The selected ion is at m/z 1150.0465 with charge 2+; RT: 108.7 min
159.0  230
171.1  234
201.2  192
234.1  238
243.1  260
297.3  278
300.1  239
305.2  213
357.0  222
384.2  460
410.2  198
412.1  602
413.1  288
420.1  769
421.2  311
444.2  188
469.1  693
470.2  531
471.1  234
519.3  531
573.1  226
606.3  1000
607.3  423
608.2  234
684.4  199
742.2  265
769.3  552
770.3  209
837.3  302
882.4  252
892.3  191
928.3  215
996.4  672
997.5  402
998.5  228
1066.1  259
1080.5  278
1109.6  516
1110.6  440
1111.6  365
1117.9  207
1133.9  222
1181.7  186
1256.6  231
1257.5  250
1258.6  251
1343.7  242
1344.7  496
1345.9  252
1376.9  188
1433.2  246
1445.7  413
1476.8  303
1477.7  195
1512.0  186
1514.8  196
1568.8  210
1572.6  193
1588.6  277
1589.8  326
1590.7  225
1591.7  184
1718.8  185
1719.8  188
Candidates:
* C(+47.98)FIGLEGSTSFLNLYSVDASK [good, 85%]
Molecular formula: C101H155N23O36S
Mass error: +2.6 ppm
Matched intensity: 49%
Bond coverage: 14 of 20
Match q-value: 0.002
Neutral mass: 2298.078 Da
Order taken from the database: C1-I3, L5-E6, G7-T9, S20-K21
Peaks accounted for: {"234.1": "y2", "305.2": "y3", "384.2": "a3", "412.1": "b3", "420.1": "y4", "469.1": "b4", "519.3": "y5", "606.3": "y6", "607.3": "y6 M+1", "769.3": "y7", "770.3": "y7 M+1", "837.3": "b8-H2O", "882.4": "y8", "928.3": "a9", "996.4": "y9", "997.5": "y9 M+1", "1109.6": "y10", "1110.6": "y10 M+1", "1256.6": "y11", "1343.7": "y12", "1514.8": "y14-NH3", "1588.6": "y15", "1589.8": "y15 M+1"}

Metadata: The origin of the sample is Homo sapiens. Sample details: material: skeletal muscle biopsy; clinical group: healthy (no neuromuscular disorder); extract: whole tissue protein lysate, tryptic digest. The proteins had been digested by trypsin. Fragmentation was carried out by HCD, with Orbitrap Fusion Lumos as the instrument. Low-resolution MS/MS; allow 0.5 m/z on fragment masses.